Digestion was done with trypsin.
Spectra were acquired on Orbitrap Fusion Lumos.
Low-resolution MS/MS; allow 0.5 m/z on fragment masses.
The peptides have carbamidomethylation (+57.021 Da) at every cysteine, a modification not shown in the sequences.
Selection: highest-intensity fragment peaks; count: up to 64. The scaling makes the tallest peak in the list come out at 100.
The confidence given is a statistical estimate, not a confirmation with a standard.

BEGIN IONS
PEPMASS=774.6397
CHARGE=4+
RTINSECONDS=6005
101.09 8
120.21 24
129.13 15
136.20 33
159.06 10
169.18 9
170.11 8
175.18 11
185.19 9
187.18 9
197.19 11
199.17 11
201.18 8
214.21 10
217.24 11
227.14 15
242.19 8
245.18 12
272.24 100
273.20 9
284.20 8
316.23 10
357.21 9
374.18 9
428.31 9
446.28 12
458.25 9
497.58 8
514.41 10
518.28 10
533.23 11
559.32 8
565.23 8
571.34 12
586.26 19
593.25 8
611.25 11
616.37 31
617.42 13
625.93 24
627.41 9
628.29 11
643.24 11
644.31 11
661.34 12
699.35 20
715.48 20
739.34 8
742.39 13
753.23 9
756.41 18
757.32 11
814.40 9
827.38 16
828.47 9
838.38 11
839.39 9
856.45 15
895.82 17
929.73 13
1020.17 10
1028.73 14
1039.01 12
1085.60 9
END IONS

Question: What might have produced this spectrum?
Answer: EYITHLVQSAYYDTEKDIVQLQADPR (confidence 0.99)

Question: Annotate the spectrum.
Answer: 175.18 -> y1, 272.24 -> y2, 458.25 -> y4, 586.26 -> y5, 699.35 -> y6, 827.38 -> y7, 814.40 -> y14 2+, 856.45 -> b7, 1085.60 -> b18 2+, 739.34 -> b6-H2O, 838.38 -> b7-H2O, 616.37 -> a5, 136.20 -> imm(Y), 828.47 -> y7 isotope

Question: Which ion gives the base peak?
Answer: m/z 272.24 is labelled y2, which refers to the last 2 residues (PR), charge 1+.

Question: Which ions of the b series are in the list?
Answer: b7 and b18.

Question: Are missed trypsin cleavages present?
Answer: 1 skipped, after K16.

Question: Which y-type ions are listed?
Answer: y1, y2, y4, y5, y6, y7 and y14.